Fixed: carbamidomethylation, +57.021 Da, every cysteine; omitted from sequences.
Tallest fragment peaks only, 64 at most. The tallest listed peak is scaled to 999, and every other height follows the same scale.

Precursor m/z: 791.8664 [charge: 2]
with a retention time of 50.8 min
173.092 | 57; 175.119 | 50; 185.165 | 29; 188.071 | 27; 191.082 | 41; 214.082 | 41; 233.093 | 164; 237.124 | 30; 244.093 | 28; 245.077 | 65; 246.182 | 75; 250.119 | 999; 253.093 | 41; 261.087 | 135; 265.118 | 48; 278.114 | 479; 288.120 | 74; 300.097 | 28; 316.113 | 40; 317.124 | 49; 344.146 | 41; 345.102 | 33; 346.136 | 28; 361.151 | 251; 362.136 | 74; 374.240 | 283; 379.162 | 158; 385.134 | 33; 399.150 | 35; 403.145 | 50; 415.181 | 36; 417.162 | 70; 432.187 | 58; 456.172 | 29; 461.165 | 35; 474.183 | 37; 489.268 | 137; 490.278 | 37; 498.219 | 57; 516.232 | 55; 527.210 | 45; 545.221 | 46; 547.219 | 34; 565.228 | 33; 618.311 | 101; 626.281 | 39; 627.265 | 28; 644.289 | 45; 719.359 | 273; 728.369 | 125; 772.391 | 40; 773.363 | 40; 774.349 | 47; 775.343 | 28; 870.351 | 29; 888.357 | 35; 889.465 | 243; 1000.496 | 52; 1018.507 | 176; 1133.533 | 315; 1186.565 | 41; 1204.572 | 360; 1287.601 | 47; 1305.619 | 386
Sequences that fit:
#1 NYTADEVATEN(+0.98)GAVK	almost certain
Mods: deamidation on N11
Calculated monoisotopic mass: 1581.7158 Da
Precursor error: +1.5 ppm
Share of listed intensity explained: 80%
Bonds covered: 10 of 14
Source protein: Proteasome subunit alpha type (692896, Q2F5X2)
Protein positions: 177-191
Order not fixed by the main ion series: N1-Y2, V7-A8, G12-A13, V14-K15
Fragment assignments:
173.092 | 57 int(TA); 175.119 | 50 unassigned; 185.165 | 29 unassigned; 188.071 | 27 unassigned; 191.082 | 41 unassigned; 214.082 | 41 unassigned; 233.093 | 164 unassigned; 237.124 | 30 int(YT-CO); 244.093 | 28 int(N(+0.98)GA); 245.077 | 65 int(DE); 246.182 | 75 y2; 250.119 | 999 a2; 253.093 | 41 unassigned; 261.087 | 135 b2-NH3; 265.118 | 48 int(YT); 278.114 | 479 b2; 288.120 | 74 int(TAD); 300.097 | 28 unassigned; 316.113 | 40 int(ADE); 317.124 | 49 unassigned; 344.146 | 41 int(DEV); 345.102 | 33 unassigned; 346.136 | 28 unassigned; 361.151 | 251 b3-H2O; 362.136 | 74 b3-NH3; 374.240 | 283 y4; 379.162 | 158 b3; 385.134 | 33 unassigned; 399.150 | 35 unassigned; 403.145 | 50 int(TEN(+0.98)G); 415.181 | 36 int(ADEV); 417.162 | 70 int(TADE); 432.187 | 58 b4-H2O; 456.172 | 29 unassigned; 461.165 | 35 unassigned; 474.183 | 37 unassigned; 489.268 | 137 y5; 490.278 | 37 unassigned; 498.219 | 57 unassigned; 516.232 | 55 unassigned; 527.210 | 45 unassigned; 545.221 | 46 unassigned; 547.219 | 34 b5-H2O; 565.228 | 33 b5; 618.311 | 101 y6; 626.281 | 39 unassigned; 627.265 | 28 unassigned; 644.289 | 45 unassigned; 719.359 | 273 y7; 728.369 | 125 unassigned; 772.391 | 40 y8-H2O; 773.363 | 40 y8-NH3; 774.349 | 47 unassigned; 775.343 | 28 unassigned; 870.351 | 29 unassigned; 888.357 | 35 unassigned; 889.465 | 243 y9; 1000.496 | 52 y10-H2O; 1018.507 | 176 y10; 1133.533 | 315 y11; 1186.565 | 41 y12-H2O; 1204.572 | 360 y12; 1287.601 | 47 y13-H2O; 1305.619 | 386 y13

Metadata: The biological material was derived from Bombyx mori. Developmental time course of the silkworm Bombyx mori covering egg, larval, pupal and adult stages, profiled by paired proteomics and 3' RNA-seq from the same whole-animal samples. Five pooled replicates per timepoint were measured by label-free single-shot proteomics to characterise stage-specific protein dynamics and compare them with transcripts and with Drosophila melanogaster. Experimental condition: material: whole animal; time: egg, freshly laid (white); stage: egg. The sample was digested using trypsin. Instrument: Orbitrap Exploris 480 (fragmentation by HCD).